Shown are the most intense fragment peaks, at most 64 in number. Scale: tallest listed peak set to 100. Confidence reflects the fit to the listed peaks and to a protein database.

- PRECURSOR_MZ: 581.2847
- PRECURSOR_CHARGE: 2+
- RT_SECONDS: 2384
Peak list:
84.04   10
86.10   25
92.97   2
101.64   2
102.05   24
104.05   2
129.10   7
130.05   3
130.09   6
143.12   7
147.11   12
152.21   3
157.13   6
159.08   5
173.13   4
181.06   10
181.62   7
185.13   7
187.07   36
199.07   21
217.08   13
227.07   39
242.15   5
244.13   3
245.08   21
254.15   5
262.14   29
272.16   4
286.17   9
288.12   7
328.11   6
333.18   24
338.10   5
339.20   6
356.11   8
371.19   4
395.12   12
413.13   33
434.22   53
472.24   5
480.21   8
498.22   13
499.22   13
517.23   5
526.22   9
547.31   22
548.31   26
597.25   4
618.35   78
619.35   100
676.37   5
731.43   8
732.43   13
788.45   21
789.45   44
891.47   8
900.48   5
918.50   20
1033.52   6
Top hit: EDEGIAITADK
Certainty: very strong, 99%
Chemical formula: C48H80N12O21
Calculated mass: 1160.5561 Da
Share of listed intensity explained: 59%
Backbone bonds with an ion: 9 of 10
Termini: one end was not made by the enzyme
Order not shown by the fragments: E1-D2
Assignments: 147.11 is y1, 262.14 is y2, 333.18 is y3, 434.22 is y4, 547.31 is y5, 618.35 is y6, 731.43 is y7, 788.45 is y8, 245.08 is b2, 129.10 is y1-18, 130.09 is y1-17, 244.13 is y2-18, 227.07 is b2-18, 356.11 is b3-18, 413.13 is b4-18, 526.22 is b5-18, 597.25 is b6-18, 102.05 is a1, 217.08 is a2, 157.13 is IA-28 internal, 159.08 is EG-28 internal, 185.13 is IA internal, 187.07 is EG internal, 242.15 is GIA internal, 286.17 is AIT internal, 288.12 is TAD internal, 371.19 is EGIA internal, 84.04 is E-18 immonium, 86.10 is L/I immonium

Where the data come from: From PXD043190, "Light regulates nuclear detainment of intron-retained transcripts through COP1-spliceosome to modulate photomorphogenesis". The sample analysed here came from Arabidopsis thaliana. Recorded for this sample: genotype: DCS1 overexpression (YFP tag); treatment: immunoprecipitation bait DCS1 (YFP tag). The peptides result from digestion with trypsin. MS/MS on Orbitrap Fusion, fragmentation by HCD.